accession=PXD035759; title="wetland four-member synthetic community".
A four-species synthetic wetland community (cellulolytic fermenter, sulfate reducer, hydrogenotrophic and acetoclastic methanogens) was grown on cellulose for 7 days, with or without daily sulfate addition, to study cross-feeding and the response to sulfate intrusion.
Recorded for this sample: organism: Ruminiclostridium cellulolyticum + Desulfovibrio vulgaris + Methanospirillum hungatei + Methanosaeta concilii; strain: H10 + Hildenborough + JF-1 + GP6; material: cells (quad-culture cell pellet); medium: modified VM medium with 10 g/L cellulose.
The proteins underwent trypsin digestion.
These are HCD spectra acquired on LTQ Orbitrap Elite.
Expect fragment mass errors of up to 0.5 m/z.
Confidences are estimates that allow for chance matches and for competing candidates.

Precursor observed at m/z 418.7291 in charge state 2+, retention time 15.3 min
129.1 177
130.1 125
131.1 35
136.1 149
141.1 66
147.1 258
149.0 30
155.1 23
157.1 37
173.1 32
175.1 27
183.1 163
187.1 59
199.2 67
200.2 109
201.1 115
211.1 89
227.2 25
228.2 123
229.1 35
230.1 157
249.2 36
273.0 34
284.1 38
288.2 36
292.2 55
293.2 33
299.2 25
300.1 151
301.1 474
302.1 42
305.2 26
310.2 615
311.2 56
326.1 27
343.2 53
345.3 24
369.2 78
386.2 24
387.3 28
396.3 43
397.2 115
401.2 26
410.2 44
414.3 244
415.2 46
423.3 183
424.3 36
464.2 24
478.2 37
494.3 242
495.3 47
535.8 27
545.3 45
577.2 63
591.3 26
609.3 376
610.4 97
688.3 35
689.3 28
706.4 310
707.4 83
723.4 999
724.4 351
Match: INDALYK
Conf.: 0.99
PTMs: none
Molecular formula: C38H61N9O12
Mass error: -0.4 ppm
Share of listed intensity explained: 67%
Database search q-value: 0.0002
Protein: Polyribonucleotide nucleotidyltransferase (pnp, B8I2R5)
Neutral mass: 835.444 Da
What each peak is: y1-H2O = 129.1; Y immonium = 136.1; y1 = 147.1; a2 = 200.2; b2-NH3 = 211.1; b2 = 228.2; y2-H2O = 292.2; y2 = 310.2; b3-NH3 = 326.1; b3 = 343.2; a4 = 386.2; b4-H2O = 396.3; b4-NH3 = 397.2; b4 = 414.3; b4 M+1 = 415.2; y3 = 423.3; y3 M+1 = 424.3; y4 = 494.3; y4 M+1 = 495.3; y5-H2O = 591.3; y5 = 609.3; y5 M+1 = 610.4; y6-NH3 = 706.4; y6-NH3 M+1 = 707.4; y6 = 723.4; y6 M+1 = 724.4